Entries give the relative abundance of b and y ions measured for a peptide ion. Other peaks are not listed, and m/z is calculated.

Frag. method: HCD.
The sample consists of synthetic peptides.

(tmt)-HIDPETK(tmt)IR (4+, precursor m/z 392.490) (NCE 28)
```text
(175.119,4) y1
(184.118,4) b1^2+
(240.660,2) b2^2+
(298.174,54) b3^2+
(324.873,16) y6^3+
(367.229,33) b1
(373.758,8) y4^2+
(438.279,7) y5^2+
(480.313,2) b2
(486.806,100) y6^2+
(544.319,11) y7^2+
(595.340,7) b3
```

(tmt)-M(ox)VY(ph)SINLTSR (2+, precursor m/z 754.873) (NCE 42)
```text
(175.119,100) y1
(262.151,37) y2
(363.199,28) y3
(377.206,22) b1
(476.283,31) y4
(590.326,22) y5
(703.410,19) y6
(719.304,4) b3
(790.442,14) y7
(806.336,8) b4
(1033.463,11) b6
(1132.540,13) y9
```

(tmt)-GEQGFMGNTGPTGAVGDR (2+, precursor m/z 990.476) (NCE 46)
```text
(175.119,100) y1
(287.192,44) b1
(290.146,4) y2
(347.167,11) y3
(416.234,67) b2
(446.236,10) y4
(517.273,8) y5
(544.293,41) b3
(574.294,13) y6
(601.314,65) b4
(675.342,4) y7
(748.383,53) b5
(772.395,8) y8
(829.416,11) y9
(879.423,19) b6
(930.464,5) y10
(936.445,14) b7
(1050.488,14) b8
(1101.528,4) y12
(1151.535,2) b9
(1208.557,4) b10
(1232.569,2) y13
(1436.659,2) y15
```

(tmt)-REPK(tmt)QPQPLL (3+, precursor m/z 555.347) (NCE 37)
```text
(132.102,8) y1
(193.639,5) b1^2+
(245.186,14) y2
(258.161,11) b2^2+
(342.239,45) y3
(386.271,6) b1
(485.316,14) b4^2+
(515.314,5) b2
(526.837,6) y7^2+
(567.350,3) y5
(597.872,14) b6^2+
(612.367,2) b3
(639.885,9) y9^2+
(661.901,100) b7^2+
(710.427,3) b8^2+
(766.969,5) b9^2+
(1149.719,2) y8
```

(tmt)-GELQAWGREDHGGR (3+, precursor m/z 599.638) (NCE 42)
```text
(175.119,38) y1
(213.614,2) y4^2+
(232.140,5) y2
(287.192,6) b1
(289.162,12) y3
(416.234,44) b2
(426.221,100) y4
(529.318,32) b3
(535.250,2) y9^2+
(541.248,7) y5
(564.312,5) b8^2+
(570.768,2) y10^2+
(628.833,3) b9^2+
(657.377,36) b4
(670.290,5) y6
(686.346,36) b10^2+
(691.340,4) y12^2+
(728.414,18) b5
(754.876,2) b11^2+
(755.861,2) y13^2+
(811.897,4) b13^2+
(914.493,2) b6
(971.515,2) b7
```

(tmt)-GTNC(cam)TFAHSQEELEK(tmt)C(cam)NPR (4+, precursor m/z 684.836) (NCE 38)
```text
(175.119,8) y1
(272.172,10) y2
(287.192,3) b1
(388.239,4) b2
(452.255,6) y5^2+
(502.282,12) b3
(559.766,12) b8^2+
(573.319,9) y7^2+
(585.960,26) y12^3+
(603.282,10) b9^2+
(609.639,4) y13^3+
(637.840,9) y8^2+
(658.662,4) y14^3+
(662.313,18) b4
(667.311,4) b10^2+
(702.361,17) y9^2+
(731.833,4) b11^2+
(763.361,29) b5
(766.390,23) y10^2+
(796.354,5) b12^2+
(809.906,100) y11^2+
(854.742,5) b18^3+
(878.436,46) y12^2+
(903.503,5) y5
(910.429,24) b6
(913.954,28) y13^2+
(981.466,37) b7
(987.489,8) y14^2+
```

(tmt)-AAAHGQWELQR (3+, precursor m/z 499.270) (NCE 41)
```text
(175.119,17) y1
(290.674,22) b4^2+
(301.207,12) b1
(303.178,5) y2
(319.185,10) b5^2+
(372.244,51) b2
(383.214,8) b6^2+
(416.262,15) y3
(443.282,100) b3
(476.254,2) b7^2+
(540.775,2) b8^2+
(545.304,15) y4
(580.340,7) b4
(637.362,8) b5
(731.383,24) y5
(765.421,2) b6
(859.442,6) y6
(916.464,25) y7
(1053.522,1) y8
```

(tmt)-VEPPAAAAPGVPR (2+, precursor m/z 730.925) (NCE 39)
```text
(175.119,23) y1
(272.172,33) y2
(329.239,75) b1
(371.240,4) y3
(428.262,3) y4
(453.761,1) y10^2+
(458.281,69) b2
(502.288,3) y11^2+
(525.314,39) y5
(555.334,15) b3
(596.352,11) y6
(652.387,1) b4
(667.389,13) y7
(723.424,24) b5
(738.426,12) y8
(794.461,21) b6
(809.463,12) y9
(865.498,15) b7
(906.516,31) y10
(936.535,12) b8
(1003.568,100) y11
(1090.609,3) b10
(1132.611,12) y12
(1189.678,1) b11
```

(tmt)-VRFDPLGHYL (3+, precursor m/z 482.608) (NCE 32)
```text
(132.102,1) y1
(243.174,2) b2^2+
(295.165,13) y2
(374.221,100) b4^2+
(422.748,1) b5^2+
(432.224,2) y3
(479.290,5) b6^2+
(489.246,3) y4
(507.800,62) b7^2+
(576.330,49) b8^2+
(699.382,8) y6
(747.435,6) b4
(1014.593,10) b7
```